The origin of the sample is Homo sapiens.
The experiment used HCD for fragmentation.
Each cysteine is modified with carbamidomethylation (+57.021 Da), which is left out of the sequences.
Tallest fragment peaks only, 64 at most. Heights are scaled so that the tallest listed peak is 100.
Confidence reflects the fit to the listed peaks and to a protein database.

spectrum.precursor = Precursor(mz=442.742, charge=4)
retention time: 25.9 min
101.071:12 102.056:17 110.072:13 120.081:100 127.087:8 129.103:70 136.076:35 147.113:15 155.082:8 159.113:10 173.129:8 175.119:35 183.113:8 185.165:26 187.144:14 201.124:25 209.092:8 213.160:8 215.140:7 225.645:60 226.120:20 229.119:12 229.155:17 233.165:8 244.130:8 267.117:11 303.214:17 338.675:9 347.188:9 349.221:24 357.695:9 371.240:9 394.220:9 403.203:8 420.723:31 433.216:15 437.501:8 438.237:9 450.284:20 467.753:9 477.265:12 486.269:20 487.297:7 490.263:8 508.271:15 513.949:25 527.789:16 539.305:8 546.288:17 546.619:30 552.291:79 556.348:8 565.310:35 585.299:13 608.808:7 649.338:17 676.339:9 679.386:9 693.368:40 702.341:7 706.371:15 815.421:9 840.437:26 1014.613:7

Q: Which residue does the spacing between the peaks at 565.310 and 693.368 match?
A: Observed 128.058, residue mass 128.059, matched to glutamine (Q).

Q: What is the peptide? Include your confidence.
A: IDKNKDTLFQDFKR [firm]

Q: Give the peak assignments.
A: 101.071 is imm(Q); 120.081 is imm(F); 175.119 is y1; 187.144 is int TL-28; 201.124 is a2; 215.140 is int TL; 225.645 is y3^2; 229.119 is b2; 244.130 is int DK; 303.214 is y2; 338.675 is y5-17^2; 347.188 is y5^2; 357.695 is b6^2; 371.240 is int KNK; 420.723 is y6^2; 438.237 is parent-18^4; 450.284 is y3; 477.265 is y7^2; 486.269 is int DKNK; 490.263 is int TLFQ; 513.949 is y12^3; 527.789 is y8^2; 552.291 is y13^3; 565.310 is y4; 585.299 is y9^2; 676.339 is y5-17; 693.368 is y5; 706.371 is y11^2; 815.421 is b7; 840.437 is y6

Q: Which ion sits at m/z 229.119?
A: m/z 229.119 is due to b2, that is, the first 2 residues (ID), charge 1+.

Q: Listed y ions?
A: y1, y2, y3, y4, y5, y6, y7, y8, y9, y11, y12 and y13.

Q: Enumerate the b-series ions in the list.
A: b2, b6 and b7.